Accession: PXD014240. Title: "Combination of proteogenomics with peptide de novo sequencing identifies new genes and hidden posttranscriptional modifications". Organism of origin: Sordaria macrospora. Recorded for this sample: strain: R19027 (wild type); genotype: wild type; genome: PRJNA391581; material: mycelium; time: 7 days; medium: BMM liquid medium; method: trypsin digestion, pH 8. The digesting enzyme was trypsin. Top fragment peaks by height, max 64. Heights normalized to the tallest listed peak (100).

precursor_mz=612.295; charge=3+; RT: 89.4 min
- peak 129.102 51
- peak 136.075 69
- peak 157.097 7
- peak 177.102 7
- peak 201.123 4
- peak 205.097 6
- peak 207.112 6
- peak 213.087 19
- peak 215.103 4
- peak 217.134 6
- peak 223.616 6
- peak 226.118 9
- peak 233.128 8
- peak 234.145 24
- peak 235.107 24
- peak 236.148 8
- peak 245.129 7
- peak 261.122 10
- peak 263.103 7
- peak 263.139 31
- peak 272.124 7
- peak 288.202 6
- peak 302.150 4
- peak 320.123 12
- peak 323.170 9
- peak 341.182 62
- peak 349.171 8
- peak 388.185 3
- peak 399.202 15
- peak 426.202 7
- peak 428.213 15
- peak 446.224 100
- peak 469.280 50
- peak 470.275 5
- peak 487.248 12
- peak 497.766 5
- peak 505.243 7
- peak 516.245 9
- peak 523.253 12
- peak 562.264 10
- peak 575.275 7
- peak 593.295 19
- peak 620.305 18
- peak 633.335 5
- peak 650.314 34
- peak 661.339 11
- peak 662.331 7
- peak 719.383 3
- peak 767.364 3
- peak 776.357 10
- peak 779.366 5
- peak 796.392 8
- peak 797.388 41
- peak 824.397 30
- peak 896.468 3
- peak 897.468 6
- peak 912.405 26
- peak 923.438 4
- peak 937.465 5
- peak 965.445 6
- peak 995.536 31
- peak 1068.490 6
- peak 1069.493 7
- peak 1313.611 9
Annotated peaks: y(2) at 234.145, y(3) at 349.171, y(4) at 446.224, y(4)++ at 223.616, y(5) at 593.295, y(6) at 650.314, y(7) at 797.388, y(7)++ at 399.202, y(8) at 912.405, y(10) at 1068.490, b(2) at 263.139, b(3) at 426.202, b(4) at 523.253, b(5) at 620.305, b(6) at 767.364, b(7) at 824.397, y(4)-H2O at 428.213, y(4)-NH3++ at 215.103, y(5)-H2O at 575.275, y(7)-H2O at 779.366, b(2)-H2O at 245.129, b(4)-H2O at 505.243, internal-GV-CO at 129.102, internal-GV at 157.097, internal-FG-CO at 177.102, internal-FG at 205.097, internal-PD at 213.087, internal-YP-CO at 233.128, internal-DF-CO at 235.107, internal-YP at 261.122, internal-DF at 263.103, internal-GVD at 272.124, internal-PFG at 302.150, internal-DFG at 320.123, internal-PDK at 341.182, internal-PFGVD at 516.245, immonium Y at 136.075, y(10) isotope at 1069.493
Suggested sequence: YVYPPFGVDFGFPDKS, confident
Formula: C91H119N17O24 | Monoisotopic mass: 1833.8614 Da | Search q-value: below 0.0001 | Species: Sordaria macrospora | Precursor neutral mass: 1833.863 Da | Residues whose order the peaks leave open: Y1-V2, K15-S16